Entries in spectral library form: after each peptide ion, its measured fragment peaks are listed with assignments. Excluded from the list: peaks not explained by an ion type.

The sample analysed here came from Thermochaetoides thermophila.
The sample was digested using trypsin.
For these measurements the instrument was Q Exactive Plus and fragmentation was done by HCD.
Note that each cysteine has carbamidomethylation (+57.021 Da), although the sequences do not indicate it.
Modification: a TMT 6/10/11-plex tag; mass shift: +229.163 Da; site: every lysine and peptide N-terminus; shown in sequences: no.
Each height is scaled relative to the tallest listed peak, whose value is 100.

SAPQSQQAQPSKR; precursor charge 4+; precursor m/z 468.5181
175.119, 5 = y1
200.103, 2 = int QA
216.098, 4 = int QS
226.119, 5 = int PQ
230.170, 7 = whole tag
317.202, 13 = b1
328.161, 2 = int QQA
350.223, 2 = y4-NH3++
358.735, 12 = y4++
360.244, 13 = a2
370.229, 3 = b2-H2O
388.239, 100 = b2
414.252, 2 = y5-NH3++
422.764, 5 = y5++
458.282, 25 = y6++
485.292, 3 = b3
513.307, 3 = y7-H2O++
513.799, 10 = y7-NH3++
522.312, 33 = y7++
577.333, 3 = y8-H2O++
577.828, 15 = y8-NH3++
585.357, 5 = a4
586.341, 14 = y8++
613.351, 13 = b4
620.852, 3 = y9-H2O++
621.346, 7 = y9-NH3++
629.857, 35 = y9++
672.388, 2 = a5
682.372, 3 = b5-H2O
685.373, 6 = y10-NH3++
693.887, 2 = y10++
699.436, 10 = y4-NH3
700.382, 3 = b5
716.462, 9 = y4
915.558, 3 = y6
Estimated probability: 99%